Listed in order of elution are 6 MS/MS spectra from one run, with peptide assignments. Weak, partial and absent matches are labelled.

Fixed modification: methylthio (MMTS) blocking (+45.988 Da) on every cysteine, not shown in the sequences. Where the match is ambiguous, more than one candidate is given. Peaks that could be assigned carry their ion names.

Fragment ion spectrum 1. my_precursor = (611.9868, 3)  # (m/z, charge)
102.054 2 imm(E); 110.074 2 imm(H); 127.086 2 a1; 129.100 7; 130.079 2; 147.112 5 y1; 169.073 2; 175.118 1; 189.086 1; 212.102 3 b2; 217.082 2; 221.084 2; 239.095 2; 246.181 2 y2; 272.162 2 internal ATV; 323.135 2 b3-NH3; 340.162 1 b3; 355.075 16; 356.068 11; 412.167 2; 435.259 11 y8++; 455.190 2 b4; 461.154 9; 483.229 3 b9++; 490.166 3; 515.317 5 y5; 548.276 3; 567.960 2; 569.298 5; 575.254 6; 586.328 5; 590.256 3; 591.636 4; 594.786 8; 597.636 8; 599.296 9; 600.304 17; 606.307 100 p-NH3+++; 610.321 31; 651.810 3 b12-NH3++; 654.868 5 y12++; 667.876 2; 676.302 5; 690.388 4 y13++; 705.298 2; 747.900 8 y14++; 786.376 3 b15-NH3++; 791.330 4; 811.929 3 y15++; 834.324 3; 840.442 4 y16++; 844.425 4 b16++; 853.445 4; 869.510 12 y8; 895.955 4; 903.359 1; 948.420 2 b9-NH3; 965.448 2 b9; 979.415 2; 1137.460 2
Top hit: [+26.0157]-QGQDAHSSKPEKPATVK
Conf.: moderate
Other contenders: nothing close

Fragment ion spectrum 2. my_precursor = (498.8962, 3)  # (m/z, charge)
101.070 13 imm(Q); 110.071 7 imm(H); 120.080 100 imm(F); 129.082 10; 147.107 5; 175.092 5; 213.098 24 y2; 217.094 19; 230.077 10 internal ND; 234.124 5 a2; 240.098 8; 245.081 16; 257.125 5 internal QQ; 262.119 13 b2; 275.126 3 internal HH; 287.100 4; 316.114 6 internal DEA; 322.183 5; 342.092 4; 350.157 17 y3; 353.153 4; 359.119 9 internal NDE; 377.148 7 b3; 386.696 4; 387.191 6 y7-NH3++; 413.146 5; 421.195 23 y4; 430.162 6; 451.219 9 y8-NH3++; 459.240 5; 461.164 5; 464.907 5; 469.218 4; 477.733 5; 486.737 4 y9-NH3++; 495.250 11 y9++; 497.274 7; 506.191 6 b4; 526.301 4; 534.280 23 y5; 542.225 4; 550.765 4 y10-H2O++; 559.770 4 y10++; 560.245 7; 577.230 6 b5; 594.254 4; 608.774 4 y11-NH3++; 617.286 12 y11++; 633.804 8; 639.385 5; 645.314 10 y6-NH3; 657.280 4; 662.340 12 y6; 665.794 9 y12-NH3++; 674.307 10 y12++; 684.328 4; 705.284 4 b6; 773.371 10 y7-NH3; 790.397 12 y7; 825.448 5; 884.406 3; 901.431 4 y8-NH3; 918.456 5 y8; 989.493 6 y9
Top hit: FNDEAQQQLAHHG
Conf.: very high
Other contenders: nothing close
Mods: none
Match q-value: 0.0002
Protein match: Myoglobin-1 (myb-1, G3C8V8)
Position in protein: 160-172
Protein's organism: Heligmosomoides polygyrus

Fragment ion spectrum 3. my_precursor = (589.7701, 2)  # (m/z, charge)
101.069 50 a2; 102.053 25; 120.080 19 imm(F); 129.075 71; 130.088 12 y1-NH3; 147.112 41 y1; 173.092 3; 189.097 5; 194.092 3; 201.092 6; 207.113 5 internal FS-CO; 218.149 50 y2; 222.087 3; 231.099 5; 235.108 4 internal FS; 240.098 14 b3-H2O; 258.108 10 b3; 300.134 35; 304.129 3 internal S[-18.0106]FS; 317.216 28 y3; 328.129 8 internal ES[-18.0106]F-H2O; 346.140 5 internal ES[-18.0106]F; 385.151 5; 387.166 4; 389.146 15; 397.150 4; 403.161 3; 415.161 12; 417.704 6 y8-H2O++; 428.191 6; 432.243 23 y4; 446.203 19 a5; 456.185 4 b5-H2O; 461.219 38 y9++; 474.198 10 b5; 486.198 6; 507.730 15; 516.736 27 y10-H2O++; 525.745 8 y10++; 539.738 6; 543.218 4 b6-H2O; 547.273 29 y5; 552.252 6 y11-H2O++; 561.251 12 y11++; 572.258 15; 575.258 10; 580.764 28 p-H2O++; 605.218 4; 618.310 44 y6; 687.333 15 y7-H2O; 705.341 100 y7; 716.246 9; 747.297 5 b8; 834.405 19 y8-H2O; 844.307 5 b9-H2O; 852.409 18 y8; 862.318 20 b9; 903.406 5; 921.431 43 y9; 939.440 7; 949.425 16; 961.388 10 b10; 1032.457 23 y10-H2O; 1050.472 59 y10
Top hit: GAES[-18.0106]FSADDVAK
Conf.: moderate
Other contenders: GAE[-18.0106]SFSADDVAK (very low)
Same sequence; the site is what is uncertain.
Protein match: GLOBIN domain-containing protein (HPBE_LOCUS7986, A0A183FL83)
Position in protein: 39-50
Protein's organism: Heligmosomoides polygyrus

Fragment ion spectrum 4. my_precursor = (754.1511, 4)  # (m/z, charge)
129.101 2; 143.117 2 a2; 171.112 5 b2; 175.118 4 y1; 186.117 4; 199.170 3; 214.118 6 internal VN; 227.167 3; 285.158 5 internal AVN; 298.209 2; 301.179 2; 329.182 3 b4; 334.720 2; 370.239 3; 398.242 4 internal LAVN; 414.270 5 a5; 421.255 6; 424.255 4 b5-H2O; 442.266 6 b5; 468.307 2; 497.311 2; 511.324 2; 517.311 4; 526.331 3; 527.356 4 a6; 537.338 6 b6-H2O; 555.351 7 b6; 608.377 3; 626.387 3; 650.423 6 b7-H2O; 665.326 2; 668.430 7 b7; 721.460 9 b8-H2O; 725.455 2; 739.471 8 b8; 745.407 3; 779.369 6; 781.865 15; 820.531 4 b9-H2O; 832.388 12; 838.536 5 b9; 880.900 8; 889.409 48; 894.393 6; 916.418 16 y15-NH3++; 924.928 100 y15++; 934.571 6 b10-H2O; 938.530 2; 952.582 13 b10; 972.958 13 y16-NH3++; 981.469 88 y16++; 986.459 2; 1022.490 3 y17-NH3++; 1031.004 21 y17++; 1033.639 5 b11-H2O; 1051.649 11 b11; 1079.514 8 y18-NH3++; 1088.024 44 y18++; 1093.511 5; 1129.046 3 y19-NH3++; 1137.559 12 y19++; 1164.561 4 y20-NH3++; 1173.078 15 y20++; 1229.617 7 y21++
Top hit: LGTGLLLAVNVLSNTYDNEDVFRAYVR as its M+1 isotope
Conf.: high
Other contenders: nothing close
Mods: none
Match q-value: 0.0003

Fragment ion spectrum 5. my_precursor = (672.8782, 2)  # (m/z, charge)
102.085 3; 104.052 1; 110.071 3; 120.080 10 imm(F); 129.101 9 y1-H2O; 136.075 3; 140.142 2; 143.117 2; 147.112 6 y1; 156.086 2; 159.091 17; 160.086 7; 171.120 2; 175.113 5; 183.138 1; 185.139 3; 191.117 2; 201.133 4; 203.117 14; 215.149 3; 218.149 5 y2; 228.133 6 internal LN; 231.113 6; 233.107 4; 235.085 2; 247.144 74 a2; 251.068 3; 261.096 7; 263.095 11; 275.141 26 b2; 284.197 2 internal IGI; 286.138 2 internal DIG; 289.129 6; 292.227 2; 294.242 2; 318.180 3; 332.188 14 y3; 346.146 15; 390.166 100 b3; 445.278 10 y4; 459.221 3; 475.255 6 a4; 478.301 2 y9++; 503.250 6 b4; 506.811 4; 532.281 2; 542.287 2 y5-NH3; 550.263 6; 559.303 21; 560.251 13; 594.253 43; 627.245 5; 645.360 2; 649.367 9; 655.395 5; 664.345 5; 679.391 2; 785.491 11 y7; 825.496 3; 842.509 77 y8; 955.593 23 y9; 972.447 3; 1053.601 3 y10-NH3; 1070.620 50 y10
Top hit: [+26.0157]-TFDIGILNLNAK
Conf.: moderate
Other contenders: nothing close

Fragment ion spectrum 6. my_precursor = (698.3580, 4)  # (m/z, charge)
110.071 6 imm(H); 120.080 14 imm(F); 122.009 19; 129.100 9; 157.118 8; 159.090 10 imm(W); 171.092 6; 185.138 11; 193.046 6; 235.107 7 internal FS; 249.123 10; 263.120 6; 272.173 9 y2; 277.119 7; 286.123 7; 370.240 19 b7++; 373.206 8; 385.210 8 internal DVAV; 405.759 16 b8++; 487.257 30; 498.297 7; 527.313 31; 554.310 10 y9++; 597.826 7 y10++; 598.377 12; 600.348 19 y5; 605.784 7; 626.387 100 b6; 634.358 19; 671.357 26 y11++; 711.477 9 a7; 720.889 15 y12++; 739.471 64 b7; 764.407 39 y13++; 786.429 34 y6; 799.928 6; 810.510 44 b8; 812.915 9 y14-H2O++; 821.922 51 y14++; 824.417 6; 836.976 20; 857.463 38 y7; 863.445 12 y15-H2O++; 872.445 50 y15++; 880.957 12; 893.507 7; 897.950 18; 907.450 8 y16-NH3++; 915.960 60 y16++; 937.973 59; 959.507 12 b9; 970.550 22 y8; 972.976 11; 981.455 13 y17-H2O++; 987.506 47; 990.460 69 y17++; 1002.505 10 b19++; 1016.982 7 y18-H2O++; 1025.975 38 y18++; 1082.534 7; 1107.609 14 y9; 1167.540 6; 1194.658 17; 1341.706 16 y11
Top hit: KIDVAVLACSTDSVFSHLAWINTPR as its M+1 isotope
Conf.: very high
Other contenders: nothing close
Mods: only the fixed ones
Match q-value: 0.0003
Protein match: thioredoxin-dependent peroxiredoxin (HPBE_LOCUS24496, A0A183GP77)
Position in protein: 65-89
Protein's organism: Heligmosomoides polygyrus

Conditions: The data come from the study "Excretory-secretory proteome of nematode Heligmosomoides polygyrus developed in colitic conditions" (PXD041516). The material is from Heligmosomoides polygyrus bakeri. For digestion, trypsin was used. Mass spectrometer: LTQ Orbitrap Elite.